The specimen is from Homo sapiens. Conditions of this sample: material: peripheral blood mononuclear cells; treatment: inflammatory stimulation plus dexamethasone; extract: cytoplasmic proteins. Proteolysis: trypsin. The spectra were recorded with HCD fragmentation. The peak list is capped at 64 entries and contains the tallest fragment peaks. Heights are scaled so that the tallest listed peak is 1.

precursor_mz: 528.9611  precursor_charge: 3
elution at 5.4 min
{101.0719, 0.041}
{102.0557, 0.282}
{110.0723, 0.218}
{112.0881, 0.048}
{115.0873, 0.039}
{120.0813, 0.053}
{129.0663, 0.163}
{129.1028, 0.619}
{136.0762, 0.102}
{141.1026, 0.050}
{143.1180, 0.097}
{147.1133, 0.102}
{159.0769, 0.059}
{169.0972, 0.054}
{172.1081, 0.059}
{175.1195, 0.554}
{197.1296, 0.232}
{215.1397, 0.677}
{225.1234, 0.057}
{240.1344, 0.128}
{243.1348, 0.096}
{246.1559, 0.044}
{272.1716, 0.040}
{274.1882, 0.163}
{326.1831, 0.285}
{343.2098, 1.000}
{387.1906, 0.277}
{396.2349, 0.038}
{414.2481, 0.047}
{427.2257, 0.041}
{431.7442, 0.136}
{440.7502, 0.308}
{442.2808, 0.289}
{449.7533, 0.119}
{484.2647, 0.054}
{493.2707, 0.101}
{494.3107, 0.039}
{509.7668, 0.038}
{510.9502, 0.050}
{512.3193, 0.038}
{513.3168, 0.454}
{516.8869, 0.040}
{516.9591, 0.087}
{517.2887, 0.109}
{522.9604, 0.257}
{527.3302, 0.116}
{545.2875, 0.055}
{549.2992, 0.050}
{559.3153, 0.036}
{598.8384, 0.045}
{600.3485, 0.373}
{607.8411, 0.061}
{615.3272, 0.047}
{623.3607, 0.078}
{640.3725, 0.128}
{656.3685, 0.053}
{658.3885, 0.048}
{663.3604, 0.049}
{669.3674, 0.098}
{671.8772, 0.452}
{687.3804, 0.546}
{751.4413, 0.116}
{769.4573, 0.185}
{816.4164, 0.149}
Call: EILREKESSAVPAR (confidence 0.99)
Mods: none
Elemental formula: C67H117N21O23
Monoisotopic mass: 1583.8631 Da
Share of listed intensity explained: 74%
Backbone bonds with an ion: 11 of 13
Source protein: GRIP1-associated protein 1 (GRIPAP1, Q4V328)
Residues: 674-687
Neutral mass: 1583.861 Da
Residues whose order the peaks leave open: E1-I2, E5-K6
What each peak is:
  343.2098 y(3)+
  215.1397 a(2)+
  175.1195 y(1)+
  687.3804 y(7)+
  513.3168 y(5)+
  671.8772 y(12)++
  600.3485 y(6)+
  440.7502 b(7)-H2O++
  442.2808 y(4)+
  326.1831 y(3)-NH3+
  102.0557 a(1)+
  387.1906 int. EKE
  522.9604 prec-H2O+++
  197.1296 int. VP
  769.4573 b(6)+
  816.4164 y(8)+
  449.7533 b(7)++
  527.3302 int. LREK
  751.4413 b(6)-H2O+
  493.2707 b(8)++
  669.3674 y(7)-H2O+
  243.1348 b(2)+
  623.3607 b(5)-H2O+
  172.1081 y(3)++
  159.0769 int. SA
  225.1234 b(2)-H2O+
  169.0972 int. PA
  484.2647 b(8)-H2O++
  141.1026 int. PA-CO
  663.3604 y(12)-NH3++
  112.0881 imm(R-NH3)
  615.3272 y(11)++
  414.2481 int. REK
  246.1559 y(2)+
  494.3107 b(4)-H2O+
  396.2349 int. REK-H2O
  512.3193 b(4)+